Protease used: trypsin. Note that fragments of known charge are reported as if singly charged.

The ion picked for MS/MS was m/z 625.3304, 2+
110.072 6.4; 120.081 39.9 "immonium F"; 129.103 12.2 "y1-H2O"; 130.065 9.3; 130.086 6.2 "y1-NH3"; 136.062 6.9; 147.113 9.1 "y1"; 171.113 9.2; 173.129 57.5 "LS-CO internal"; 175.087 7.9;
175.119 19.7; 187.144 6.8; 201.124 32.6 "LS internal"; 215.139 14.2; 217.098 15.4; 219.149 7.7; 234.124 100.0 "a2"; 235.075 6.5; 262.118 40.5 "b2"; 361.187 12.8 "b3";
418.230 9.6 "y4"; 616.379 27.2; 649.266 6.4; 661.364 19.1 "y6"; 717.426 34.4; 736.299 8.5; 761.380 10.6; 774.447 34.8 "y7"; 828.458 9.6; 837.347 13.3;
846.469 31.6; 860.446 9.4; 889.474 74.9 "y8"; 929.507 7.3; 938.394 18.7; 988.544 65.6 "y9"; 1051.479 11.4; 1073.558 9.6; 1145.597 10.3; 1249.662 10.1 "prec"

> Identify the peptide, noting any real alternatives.
NFVDLSRPSSK
Probability correct: 0.99
Not ruled out: none

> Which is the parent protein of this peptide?
tRNA (uracil(54)-C(5))-methyltransferase (LOC118281786, A0A9R0F194, Spodoptera frugiperda), residues 525 to 535; number of other genes with the same peptide: 2.

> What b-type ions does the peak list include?
b2 and b3.